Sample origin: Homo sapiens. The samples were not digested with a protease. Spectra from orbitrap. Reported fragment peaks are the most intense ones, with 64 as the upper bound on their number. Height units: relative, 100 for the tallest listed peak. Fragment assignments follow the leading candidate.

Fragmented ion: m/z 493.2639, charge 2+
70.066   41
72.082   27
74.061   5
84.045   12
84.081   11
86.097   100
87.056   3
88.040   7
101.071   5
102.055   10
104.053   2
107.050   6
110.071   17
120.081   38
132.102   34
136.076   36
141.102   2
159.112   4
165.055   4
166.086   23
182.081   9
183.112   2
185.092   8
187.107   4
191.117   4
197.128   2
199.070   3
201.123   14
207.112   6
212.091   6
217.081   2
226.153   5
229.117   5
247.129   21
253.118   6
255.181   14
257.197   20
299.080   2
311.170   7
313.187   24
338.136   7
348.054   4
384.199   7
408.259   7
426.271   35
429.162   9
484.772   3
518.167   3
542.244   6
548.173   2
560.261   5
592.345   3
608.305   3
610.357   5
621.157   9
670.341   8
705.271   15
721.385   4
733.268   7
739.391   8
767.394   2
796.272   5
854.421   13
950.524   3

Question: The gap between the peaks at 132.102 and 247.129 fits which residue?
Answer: That is a gap of 115.027, so it matches aspartate (D) (residue mass 115.027).

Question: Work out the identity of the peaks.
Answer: [(132.102, "y1 +L"), (247.129, "y2 +D"), (560.261, "y5 +PSE"), (185.092, "b2 +SP"), (313.187, "b3 +K"), (426.271, "b4 +L"), (610.357, "b6 +PS"), (854.421, "b8 +ED"), (229.117, "y2-H2O"), (542.244, "y5-H2O"), (408.259, "b4-H2O"), (592.345, "b6-H2O"), (721.385, "b7-H2O"), (199.070, "int SE-H2O"), (217.081, "int SE"), (226.153, "int PK"), (429.162, "int PSED"), (70.066, "imm(P)"), (84.045, "imm(E-H2O)"), (84.081, "imm(K-NH3)"), (86.097, "imm(L/I)"), (88.040, "imm(D)"), (102.055, "imm(E)")]

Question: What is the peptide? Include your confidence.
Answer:
- SPKLPSEDL, 99%

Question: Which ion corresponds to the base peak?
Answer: Ion: imm(L/I). m/z: 86.097. Corresponds to the immonium ion of leucine or isoleucine.